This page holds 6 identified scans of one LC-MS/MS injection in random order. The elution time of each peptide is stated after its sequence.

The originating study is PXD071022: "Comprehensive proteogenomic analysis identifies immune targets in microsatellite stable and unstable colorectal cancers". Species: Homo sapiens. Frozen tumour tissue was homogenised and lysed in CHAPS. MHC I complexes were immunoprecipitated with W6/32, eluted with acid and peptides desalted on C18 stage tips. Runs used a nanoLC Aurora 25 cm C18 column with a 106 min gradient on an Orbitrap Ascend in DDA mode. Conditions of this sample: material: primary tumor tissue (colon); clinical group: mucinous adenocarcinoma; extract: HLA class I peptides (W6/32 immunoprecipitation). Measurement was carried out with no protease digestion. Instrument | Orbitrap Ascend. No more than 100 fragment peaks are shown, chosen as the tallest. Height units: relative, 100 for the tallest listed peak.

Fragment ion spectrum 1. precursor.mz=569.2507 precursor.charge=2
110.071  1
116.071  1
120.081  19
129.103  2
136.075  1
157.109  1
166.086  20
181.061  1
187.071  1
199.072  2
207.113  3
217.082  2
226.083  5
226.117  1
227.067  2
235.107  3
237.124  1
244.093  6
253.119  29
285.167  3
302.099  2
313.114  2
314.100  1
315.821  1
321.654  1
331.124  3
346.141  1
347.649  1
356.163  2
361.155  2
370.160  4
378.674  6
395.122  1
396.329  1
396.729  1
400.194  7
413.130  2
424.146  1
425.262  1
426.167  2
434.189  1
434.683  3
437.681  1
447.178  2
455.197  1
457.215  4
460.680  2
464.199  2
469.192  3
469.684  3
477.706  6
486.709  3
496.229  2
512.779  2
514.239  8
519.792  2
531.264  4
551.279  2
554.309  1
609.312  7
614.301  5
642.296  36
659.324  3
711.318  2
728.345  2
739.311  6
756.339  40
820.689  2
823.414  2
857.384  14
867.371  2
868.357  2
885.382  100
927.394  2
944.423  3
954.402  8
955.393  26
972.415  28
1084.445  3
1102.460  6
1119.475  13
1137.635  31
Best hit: RQDGGQNESF
Est. probability: 0.99
Marked peaks:
166.09	y1+
253.12	y2+
285.17	b2+
400.19	b3+
457.22	b4+
514.24	b5+
642.30	b6+
321.65	b6++
756.34	b7+
378.67	b7++
885.38	b8+
972.42	b9+
486.71	b9++
235.11	y2-H2O+
496.23	b5-H2O+
739.31	b7-NH3+
370.16	b7-NH3++
867.37	b8-H2O+
868.36	b8-NH3+
434.19	b8-H2O++
434.68	b8-NH3++
954.40	b9-H2O+
955.39	b9-NH3+
477.71	b9-H2O++
614.30	a6+
728.35	a7+
857.38	a8+
944.42	a9+
199.07	int(ES-H2O)
217.08	int(ES)
244.09	int(QD)
313.11	int(NES-H2O)
331.12	int(NES)
120.08	imm(F)
Elution time: 24.2 minutes

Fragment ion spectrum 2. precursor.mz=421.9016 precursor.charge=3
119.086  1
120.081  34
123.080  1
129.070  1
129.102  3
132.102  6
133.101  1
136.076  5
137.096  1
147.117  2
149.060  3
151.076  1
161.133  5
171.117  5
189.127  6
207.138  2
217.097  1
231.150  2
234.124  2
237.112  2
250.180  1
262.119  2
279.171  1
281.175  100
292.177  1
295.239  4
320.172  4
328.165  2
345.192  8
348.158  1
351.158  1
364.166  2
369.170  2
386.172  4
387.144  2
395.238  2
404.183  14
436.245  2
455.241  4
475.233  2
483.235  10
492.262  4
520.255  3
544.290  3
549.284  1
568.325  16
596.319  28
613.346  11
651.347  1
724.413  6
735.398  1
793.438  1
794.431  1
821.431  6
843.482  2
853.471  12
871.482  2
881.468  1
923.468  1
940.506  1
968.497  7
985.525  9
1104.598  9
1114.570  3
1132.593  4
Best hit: RYYLKFNFL
Est. probability: 0.99
Marked peaks:
132.10	y1+
279.17	y2+
320.17	b2+
483.24	b3+
596.32	b4+
724.41	b5+
871.48	b6+
436.25	b6++
985.53	b7+
1132.59	b8+
651.35	y5-NH3+
853.47	b6-H2O+
968.50	b7-NH3+
292.18	a2+
455.24	a3+
568.33	a4+
843.48	a6+
1104.60	a8+
120.08	imm(F)
136.08	imm(Y)
Elution time: 106.3 minutes

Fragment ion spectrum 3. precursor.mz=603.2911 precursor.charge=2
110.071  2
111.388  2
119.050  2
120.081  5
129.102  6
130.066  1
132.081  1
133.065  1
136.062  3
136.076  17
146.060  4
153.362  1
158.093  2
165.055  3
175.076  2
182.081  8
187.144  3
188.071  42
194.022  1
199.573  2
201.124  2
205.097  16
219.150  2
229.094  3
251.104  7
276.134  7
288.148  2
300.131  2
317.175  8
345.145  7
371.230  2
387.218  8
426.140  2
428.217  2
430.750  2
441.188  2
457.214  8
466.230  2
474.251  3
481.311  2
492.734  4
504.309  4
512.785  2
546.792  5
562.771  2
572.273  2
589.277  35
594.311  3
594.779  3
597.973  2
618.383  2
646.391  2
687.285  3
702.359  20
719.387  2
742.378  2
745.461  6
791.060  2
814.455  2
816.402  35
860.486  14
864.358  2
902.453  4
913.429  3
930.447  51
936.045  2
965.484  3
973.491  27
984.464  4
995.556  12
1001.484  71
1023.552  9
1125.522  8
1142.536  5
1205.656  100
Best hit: RMVSDINNAW
Est. probability: 0.99
Marked peaks:
205.10	y1+
276.13	y2+
288.15	b2+
387.22	b3+
474.25	b4+
589.28	b5+
702.36	b6+
816.40	b7+
930.45	b8+
1001.48	b9+
984.46	b9-NH3+
492.73	b9-NH3++
902.45	a8+
973.49	a9+
594.78	parent-NH3++
229.09	int(NN)
300.13	int(NNA)
Elution time: 70.1 minutes

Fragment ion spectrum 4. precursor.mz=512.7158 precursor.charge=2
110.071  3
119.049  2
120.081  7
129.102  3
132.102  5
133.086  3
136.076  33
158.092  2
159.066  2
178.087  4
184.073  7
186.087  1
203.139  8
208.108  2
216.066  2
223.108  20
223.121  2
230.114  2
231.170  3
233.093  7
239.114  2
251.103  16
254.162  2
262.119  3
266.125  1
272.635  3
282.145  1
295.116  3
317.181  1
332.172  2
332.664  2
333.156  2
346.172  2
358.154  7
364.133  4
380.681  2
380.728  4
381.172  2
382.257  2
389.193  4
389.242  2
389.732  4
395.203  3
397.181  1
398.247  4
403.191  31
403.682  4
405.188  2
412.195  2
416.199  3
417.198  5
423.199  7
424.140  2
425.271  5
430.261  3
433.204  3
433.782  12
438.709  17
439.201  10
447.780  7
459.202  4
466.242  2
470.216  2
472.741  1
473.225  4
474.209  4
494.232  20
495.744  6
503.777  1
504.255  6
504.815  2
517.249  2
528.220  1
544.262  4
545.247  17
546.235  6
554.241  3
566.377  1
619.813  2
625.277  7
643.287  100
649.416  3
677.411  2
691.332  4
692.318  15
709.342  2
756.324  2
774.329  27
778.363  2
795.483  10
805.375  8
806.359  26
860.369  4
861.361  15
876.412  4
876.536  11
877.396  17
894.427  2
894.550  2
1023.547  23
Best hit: YSMPSTHAM
Est. probability: 0.99
Marked peaks:
358.15	y3+
459.20	y4+
546.24	y5+
643.29	y6+
774.33	y7+
861.36	y8+
251.10	b2+
528.22	y5-H2O+
625.28	y6-H2O+
756.32	y7-H2O+
233.09	b2-H2O+
364.13	b3-H2O+
223.11	a2+
397.18	int(STHA)
423.20	int(PSTH)
110.07	imm(H)
136.08	imm(Y)
Further peaks fit a co-eluting peptide: RPKALTQVL [z=2] - y1+ 132.10, y2+ 231.17, b2+ 254.16, b3+ 382.26, b5+ 566.38, b7+ 795.48, b8+ 894.55
Elution time: 52.8 minutes

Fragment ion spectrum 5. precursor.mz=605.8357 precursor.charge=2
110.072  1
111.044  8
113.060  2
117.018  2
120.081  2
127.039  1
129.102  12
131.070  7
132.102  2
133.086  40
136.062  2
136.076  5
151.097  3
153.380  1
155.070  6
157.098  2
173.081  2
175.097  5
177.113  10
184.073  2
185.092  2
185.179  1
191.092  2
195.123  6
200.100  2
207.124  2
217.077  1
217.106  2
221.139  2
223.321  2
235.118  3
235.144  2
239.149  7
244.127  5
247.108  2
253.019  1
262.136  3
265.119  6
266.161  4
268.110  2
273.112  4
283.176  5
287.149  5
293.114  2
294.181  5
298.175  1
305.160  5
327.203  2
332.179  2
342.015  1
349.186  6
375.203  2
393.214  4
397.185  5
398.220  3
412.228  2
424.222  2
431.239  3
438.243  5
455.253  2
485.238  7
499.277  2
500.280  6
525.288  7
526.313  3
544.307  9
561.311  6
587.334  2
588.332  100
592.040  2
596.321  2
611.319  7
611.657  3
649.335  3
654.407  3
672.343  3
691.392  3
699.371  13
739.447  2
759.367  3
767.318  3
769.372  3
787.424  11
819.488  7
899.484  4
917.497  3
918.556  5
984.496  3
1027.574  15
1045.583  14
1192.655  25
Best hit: EYVKFLHKF
Est. probability: 0.99
Marked peaks:
294.18	y2+
431.24	y3+
691.39	y5+
819.49	y6+
918.56	y7+
293.11	b2+
1045.58	b8+
526.31	y4-H2O+
649.34	b5-H2O+
899.48	b7-H2O+
1027.57	b8-H2O+
265.12	a2+
110.07	imm(H)
120.08	imm(F)
136.08	imm(Y)
Elution time: 68.1 minutes

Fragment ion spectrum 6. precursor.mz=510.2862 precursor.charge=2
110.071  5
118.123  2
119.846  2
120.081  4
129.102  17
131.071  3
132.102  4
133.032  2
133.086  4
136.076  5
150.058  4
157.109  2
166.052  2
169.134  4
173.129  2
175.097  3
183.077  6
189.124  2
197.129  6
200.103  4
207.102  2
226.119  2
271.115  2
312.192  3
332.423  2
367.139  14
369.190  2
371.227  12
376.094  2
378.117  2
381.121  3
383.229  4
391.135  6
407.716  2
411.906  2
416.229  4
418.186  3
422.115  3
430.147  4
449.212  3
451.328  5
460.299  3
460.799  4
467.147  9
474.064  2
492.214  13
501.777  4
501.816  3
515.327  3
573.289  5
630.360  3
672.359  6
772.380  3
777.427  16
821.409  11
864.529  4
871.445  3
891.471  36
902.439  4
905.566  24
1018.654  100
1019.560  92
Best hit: KNFDRAVGL
Est. probability: 0.99
Marked peaks:
132.10	y1+
189.12	y2+
515.33	y5+
630.36	y6+
777.43	y7+
891.47	y8+
416.23	b7++
226.12	b2-NH3+
407.72	b7-NH3++
871.45	b8-NH3+
501.78	parent-NH3++
1019.56	parent+
120.08	imm(F)
Elution time: 47.6 minutes